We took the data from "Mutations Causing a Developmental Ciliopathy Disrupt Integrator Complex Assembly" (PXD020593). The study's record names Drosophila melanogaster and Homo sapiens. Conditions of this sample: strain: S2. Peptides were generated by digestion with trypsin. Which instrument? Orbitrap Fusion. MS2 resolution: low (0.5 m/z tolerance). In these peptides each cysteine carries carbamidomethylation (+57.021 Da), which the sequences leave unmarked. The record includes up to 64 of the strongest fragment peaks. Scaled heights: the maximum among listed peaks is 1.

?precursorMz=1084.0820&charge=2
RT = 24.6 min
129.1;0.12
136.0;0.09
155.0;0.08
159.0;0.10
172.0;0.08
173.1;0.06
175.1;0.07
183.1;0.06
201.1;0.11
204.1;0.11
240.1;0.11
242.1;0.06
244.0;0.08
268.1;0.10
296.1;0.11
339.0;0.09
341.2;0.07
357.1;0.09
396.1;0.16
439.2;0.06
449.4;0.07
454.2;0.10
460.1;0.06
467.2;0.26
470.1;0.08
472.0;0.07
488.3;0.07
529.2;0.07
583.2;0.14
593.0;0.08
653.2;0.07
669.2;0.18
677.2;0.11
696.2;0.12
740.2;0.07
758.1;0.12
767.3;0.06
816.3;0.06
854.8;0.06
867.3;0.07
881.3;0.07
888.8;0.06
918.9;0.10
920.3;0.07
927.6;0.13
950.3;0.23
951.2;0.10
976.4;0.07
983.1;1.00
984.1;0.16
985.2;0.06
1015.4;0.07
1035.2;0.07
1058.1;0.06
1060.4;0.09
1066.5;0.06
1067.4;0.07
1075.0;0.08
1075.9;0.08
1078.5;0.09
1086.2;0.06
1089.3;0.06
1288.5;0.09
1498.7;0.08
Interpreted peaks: y1-H2O (129.1), a2 (175.1), y2 (204.1), b4-H2O (339.0), b4 (357.1), b5 (470.1), y7 (653.2), b7 (669.2), b15 2+ (758.1), y10 (950.3), y10 M+1 (951.2), b10 (976.4), y20 2+ (983.1), prec-H2O 2+ (1075.0), y11 (1078.5), y13 (1288.5), y15 (1498.7)
Likeliest peptide: AMPGIQAPIPLKPAEGSSFAGK
P(correct): 90%
Competing matches: -
Modified residues: none
Calculated monoisotopic mass: 2166.1507 Da
Precursor mass error: -0.6 ppm
Explained intensity: 40%
Cleavages seen: 10 of 21
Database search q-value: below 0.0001
Protein: Hat-trick, isoform D (htk, Q9VWP5)
Location: 1968-1989
Organism: Drosophila melanogaster